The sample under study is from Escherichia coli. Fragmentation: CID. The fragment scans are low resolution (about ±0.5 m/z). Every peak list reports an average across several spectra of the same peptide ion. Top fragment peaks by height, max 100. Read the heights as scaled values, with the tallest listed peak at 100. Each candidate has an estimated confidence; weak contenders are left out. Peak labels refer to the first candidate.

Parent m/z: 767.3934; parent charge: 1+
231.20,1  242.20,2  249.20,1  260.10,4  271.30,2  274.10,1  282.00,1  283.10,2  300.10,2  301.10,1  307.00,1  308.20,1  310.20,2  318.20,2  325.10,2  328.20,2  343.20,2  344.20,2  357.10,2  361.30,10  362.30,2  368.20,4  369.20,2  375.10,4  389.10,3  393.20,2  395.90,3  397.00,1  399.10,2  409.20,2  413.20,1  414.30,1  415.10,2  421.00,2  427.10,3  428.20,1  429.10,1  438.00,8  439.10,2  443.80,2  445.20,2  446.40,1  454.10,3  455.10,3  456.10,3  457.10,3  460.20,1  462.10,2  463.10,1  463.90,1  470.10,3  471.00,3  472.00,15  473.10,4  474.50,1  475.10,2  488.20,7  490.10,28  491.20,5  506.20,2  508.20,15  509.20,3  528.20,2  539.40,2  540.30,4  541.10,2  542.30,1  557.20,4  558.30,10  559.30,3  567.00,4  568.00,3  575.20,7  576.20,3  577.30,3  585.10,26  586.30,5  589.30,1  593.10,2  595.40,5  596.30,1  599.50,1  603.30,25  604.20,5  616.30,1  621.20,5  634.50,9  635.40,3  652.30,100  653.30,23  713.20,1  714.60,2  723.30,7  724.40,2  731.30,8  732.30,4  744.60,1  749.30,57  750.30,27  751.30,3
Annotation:
361.30	y3+ +TIK
652.30	y6+ +GSF
490.10	b5-H2O+
603.30	b6-H2O+
508.20	b5+ or y4+
749.30	prec-H2O+
362.30	y3+ iso1
491.20	b5-H2O+ iso1
604.20	b6-H2O+ iso1
653.30	y6+ iso1
Top hit: DGSFTIK
Confidence in the match: very high
Next best: none found
Modified residues: none
Molecular formula: C34H54N8O12
Calculated monoisotopic mass: 766.3861 Da
Taxon: Escherichia coli